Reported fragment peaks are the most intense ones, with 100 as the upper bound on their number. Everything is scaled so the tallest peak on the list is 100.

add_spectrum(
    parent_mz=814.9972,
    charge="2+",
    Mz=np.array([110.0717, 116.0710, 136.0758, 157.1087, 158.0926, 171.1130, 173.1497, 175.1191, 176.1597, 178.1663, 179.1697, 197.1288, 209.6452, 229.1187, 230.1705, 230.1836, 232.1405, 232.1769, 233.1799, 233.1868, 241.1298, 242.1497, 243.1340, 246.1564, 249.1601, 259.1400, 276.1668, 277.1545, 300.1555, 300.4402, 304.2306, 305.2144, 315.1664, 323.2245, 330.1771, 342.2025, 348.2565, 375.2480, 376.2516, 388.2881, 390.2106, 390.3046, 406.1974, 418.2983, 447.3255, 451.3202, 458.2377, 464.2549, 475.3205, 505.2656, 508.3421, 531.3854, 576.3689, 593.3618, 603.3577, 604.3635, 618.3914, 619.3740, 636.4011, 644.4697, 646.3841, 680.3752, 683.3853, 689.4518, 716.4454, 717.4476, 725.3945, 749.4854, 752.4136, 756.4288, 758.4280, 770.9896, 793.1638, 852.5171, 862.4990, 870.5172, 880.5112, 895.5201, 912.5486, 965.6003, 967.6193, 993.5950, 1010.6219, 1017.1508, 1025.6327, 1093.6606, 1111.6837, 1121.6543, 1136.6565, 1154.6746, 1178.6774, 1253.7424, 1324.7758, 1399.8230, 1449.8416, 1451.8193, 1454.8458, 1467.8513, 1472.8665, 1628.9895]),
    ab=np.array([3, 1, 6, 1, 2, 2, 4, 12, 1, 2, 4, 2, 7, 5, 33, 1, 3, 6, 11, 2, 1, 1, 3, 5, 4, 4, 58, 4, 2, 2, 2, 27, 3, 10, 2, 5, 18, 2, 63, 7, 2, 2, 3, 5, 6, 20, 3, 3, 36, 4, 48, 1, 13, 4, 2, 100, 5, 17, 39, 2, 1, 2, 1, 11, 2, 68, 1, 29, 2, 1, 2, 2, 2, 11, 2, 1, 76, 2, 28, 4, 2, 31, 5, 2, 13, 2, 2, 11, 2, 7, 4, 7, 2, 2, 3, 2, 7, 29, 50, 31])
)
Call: (tmtpro)-AVEIYIQGK(tmtpro)
Conf.: confident, 99%
Modified residues: a TMTpro tag on the N-terminus and a TMTpro tag on K9
Elemental formula: C63[13C]14H127N13[15N]4O20
Error: +0.3 ppm
Bonds covered: 8 of 8
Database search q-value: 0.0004
Taxon: Homo sapiens
Observed mass: 1627.980 Da
Assigned peaks: 136.0758 is immonium Y, 229.1187 is internal VE, 242.1497 is internal IQ, 243.1340 is internal EI, 249.1601 is internal IY-CO, 277.1545 is internal IY, 305.2144 is tag ion, 342.2025 is internal VEI, 348.2565 is a1, 375.2480 is y4^2, 376.2516 is b1, 406.1974 is internal EIY, 447.3255 is a2, 451.3202 is y1, 475.3205 is b2, 505.2656 is internal VEIY, 508.3421 is y2, 576.3689 is a3, 604.3635 is b3, 618.3914 is y3-H2O, 619.3740 is y3-NH3, 636.4011 is y3, 689.4518 is a4, 717.4476 is b4, 749.4854 is y4, 852.5171 is a5, 862.4990 is b5-H2O, 880.5112 is b5, 895.5201 is y5-NH3, 912.5486 is y5, 965.6003 is a6, 993.5950 is b6, 1025.6327 is y6, 1093.6606 is a7, 1121.6543 is b7, 1136.6565 is y7-H2O, 1154.6746 is y7, 1178.6774 is b8, 1253.7424 is y8, 1628.9895 is p

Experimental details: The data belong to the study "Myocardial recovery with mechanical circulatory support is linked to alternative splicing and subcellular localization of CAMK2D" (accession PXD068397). The sample material stems from Homo sapiens. Digestion of the proteins employed trypsin. The instrument in this experiment was Q Exactive HF-X. Fragments with a clear isotope pattern were recalculated as singly charged ions.